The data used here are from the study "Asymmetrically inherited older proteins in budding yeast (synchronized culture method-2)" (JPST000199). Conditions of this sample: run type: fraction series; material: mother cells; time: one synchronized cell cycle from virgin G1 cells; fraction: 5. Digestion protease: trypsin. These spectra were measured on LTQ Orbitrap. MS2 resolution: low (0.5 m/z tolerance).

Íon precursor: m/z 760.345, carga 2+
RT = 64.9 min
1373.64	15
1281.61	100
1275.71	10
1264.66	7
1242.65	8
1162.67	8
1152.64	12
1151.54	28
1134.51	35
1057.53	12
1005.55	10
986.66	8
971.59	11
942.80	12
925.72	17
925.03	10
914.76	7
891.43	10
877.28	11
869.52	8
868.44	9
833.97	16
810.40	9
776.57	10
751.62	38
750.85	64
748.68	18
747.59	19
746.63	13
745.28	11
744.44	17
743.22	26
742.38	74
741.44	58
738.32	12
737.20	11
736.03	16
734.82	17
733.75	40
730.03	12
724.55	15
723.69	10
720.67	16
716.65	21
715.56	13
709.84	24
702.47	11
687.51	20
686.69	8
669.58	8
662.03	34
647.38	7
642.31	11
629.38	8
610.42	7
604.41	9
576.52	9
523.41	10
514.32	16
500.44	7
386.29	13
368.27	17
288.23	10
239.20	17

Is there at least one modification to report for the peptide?
Negative.

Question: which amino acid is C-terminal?
Lysine [K].

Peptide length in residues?
The peptide is 13 residues long.

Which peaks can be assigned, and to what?
239.20 → b2
368.27 → b3-H2O
386.29 → b3
500.44 → b4
629.38 → b5
647.38 → y6
687.51 → b12++
709.84 → y12++
750.85 → parent-H2O++
776.57 → y7
891.43 → y8
986.66 → b8
1057.53 → b9
1134.51 → y10
1242.65 → b11
1264.66 → y11-NH3
1281.61 → y11
1373.64 → b12

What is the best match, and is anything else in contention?
THFNEDELANAMK
Est. probability: 0.99

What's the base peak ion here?
The identity of the m/z 1281.61 peak is y11: the last 11 residues (FNEDELANAMK), charge 1+.

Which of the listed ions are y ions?
y6, y7, y8, y10, y11 and y12.

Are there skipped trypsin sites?
Count: 0.